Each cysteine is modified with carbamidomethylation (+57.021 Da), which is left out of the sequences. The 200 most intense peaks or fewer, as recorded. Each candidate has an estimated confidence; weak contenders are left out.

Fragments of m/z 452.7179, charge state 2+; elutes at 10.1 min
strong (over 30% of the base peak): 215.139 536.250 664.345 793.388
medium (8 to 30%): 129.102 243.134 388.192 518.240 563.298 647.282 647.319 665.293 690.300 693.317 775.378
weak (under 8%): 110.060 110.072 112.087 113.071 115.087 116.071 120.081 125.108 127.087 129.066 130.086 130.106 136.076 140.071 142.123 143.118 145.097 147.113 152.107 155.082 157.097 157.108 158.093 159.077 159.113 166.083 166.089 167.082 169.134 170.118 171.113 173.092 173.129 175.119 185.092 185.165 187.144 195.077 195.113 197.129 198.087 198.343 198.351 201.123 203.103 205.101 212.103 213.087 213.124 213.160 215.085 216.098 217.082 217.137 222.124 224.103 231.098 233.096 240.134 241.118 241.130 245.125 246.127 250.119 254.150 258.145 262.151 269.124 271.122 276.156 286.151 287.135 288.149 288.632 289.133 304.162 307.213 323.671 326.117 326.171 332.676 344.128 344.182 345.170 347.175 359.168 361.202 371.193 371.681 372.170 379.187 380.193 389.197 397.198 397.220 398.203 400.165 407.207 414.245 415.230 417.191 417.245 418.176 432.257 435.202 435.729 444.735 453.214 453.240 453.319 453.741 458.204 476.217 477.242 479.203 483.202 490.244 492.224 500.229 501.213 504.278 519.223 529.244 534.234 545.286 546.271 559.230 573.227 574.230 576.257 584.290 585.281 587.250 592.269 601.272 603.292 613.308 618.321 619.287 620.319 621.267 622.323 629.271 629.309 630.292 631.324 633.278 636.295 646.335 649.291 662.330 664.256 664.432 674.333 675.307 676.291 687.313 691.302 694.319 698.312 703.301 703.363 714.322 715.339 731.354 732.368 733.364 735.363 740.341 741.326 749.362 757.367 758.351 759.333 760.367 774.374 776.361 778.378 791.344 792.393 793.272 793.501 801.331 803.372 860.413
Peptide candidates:
  LTGGPGCSR, strong, 90%
Modifications: only the fixed ones
Precursor error: -2.2 ppm
Cleavages seen: 7 of 8
Fragment assignments: 112.087 imm R-NH3; 157.108 y1-H2O+; 158.093 y1-NH3+; 175.119 y1+; 187.144 a2+; 197.129 b2-H2O+; 215.139 b2+; 231.098 y4-H2O++; 245.125 y2-NH3+; 254.150 b3-H2O+; 262.151 y2+; 288.632 y5++; 289.133 y5++ 13C; 479.203 y4+; 559.230 y5-NH3+; 576.257 y5+; 633.278 y6+; 690.300 y7+; 691.302 y7+ 13C; 791.344 y8+

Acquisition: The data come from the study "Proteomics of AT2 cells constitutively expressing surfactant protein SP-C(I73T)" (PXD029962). The sample was prepared from Mus musculus. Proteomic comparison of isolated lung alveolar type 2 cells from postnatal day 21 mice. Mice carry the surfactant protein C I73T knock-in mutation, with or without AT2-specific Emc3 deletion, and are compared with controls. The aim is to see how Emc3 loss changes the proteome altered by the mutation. Conditions of this sample: strain: C57BL/6J; material: isolated lung alveolar type 2 cells; genotype: wild type (WT/CreERT). Digest: trypsin. Note that the data were acquired on Q Exactive HF with HCD fragmentation.